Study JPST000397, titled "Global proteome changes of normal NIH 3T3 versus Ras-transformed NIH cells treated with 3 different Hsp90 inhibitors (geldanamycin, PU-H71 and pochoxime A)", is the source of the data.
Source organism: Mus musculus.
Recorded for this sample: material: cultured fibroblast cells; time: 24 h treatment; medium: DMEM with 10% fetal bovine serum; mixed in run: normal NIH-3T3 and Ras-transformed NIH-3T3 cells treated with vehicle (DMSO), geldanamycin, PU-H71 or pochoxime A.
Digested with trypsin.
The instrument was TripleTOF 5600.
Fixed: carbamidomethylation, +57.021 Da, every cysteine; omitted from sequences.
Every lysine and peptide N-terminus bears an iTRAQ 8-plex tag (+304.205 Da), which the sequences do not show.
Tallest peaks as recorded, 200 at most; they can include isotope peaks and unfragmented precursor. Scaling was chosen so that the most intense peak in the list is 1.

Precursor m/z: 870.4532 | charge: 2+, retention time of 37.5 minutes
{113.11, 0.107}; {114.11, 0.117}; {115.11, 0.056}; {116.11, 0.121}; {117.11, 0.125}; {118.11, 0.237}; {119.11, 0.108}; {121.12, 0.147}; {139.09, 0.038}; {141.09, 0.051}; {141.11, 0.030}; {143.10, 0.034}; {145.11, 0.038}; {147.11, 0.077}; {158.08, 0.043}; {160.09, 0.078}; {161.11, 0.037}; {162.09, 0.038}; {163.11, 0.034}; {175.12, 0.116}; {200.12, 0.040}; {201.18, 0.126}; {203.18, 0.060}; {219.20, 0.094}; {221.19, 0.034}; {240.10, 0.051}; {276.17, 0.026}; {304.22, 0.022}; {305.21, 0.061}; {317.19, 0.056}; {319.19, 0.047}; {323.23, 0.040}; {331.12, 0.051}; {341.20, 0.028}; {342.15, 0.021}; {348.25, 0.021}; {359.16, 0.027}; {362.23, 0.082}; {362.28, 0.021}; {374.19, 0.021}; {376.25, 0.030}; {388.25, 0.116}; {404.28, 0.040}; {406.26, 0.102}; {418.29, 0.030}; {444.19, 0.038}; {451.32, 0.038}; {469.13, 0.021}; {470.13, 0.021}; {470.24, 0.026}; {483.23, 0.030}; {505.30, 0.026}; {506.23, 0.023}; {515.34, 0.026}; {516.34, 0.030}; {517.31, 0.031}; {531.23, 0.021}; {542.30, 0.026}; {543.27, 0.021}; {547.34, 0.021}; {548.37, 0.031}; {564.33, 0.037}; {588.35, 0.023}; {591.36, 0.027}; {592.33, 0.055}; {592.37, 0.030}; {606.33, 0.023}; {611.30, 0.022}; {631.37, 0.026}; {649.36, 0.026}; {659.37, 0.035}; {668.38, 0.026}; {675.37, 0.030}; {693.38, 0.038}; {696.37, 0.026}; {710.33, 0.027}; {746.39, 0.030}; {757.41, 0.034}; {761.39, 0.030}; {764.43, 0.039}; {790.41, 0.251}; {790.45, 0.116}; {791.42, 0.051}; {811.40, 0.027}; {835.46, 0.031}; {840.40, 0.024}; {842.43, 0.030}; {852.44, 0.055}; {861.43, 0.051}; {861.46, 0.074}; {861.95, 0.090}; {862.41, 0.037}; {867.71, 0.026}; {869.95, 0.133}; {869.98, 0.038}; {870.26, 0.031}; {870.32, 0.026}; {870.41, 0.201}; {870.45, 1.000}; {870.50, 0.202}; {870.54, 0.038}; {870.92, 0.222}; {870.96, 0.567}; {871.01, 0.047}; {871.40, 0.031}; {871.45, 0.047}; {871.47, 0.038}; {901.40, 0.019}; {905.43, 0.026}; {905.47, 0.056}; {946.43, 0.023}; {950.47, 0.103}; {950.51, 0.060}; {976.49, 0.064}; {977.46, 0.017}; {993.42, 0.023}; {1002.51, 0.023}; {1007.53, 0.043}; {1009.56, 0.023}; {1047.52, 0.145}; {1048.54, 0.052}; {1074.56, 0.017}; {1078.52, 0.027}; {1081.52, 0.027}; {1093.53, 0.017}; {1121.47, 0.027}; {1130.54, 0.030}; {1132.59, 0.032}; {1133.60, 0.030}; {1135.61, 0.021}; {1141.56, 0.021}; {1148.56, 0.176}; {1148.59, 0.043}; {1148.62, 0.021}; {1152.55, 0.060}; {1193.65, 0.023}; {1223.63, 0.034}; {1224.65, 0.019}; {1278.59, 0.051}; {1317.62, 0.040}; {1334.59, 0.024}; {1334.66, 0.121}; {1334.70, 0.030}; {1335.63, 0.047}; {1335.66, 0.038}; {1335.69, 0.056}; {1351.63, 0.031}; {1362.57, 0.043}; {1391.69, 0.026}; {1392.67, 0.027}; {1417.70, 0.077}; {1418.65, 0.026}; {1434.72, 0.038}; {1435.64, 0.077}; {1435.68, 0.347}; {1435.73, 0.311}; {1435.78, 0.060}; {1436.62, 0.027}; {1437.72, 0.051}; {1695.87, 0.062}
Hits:
1) TWTAADMAAQITR | 99%
Molecular formula: C68[13C]7H122N21[15N]O23S
Calculated mass: 1738.8979 Da
Precursor error: -3.5 ppm
Bonds covered: 12 of 12
Observed mass: 1738.892 Da
What each peak is:
* 113.11 = reporter
* 114.11 = reporter
* 115.11 = reporter
* 116.11 = reporter
* 117.11 = reporter
* 118.11 = reporter
* 119.11 = reporter
* 121.12 = reporter
* 175.12 = y1+
* 276.17 = y2+
* 305.21 = intact tag
* 406.26 = b1+
* 517.31 = y4+
* 588.35 = y5+
* 659.37 = y6+
* 675.37 = b3-H2O+
* 693.38 = b3+
* 764.43 = b4+
* 790.41 = y7+
* 791.42 = y7+ iso1
* 835.46 = b5+
* 861.46 = precursor-H2O++
* 861.95 = precursor-NH3++
* 870.45 = precursor++
* 950.51 = b6+
* 976.49 = y9+
* 1047.52 = y10+
* 1048.54 = y10+ iso1
* 1081.52 = b7+
* 1130.54 = y11-H2O+
* 1148.56 = y11+
* 1152.55 = b8+
* 1223.63 = b9+
* 1317.62 = y12-NH3+
* 1334.66 = y12+
* 1335.66 = y12+ iso1
* 1351.63 = b10+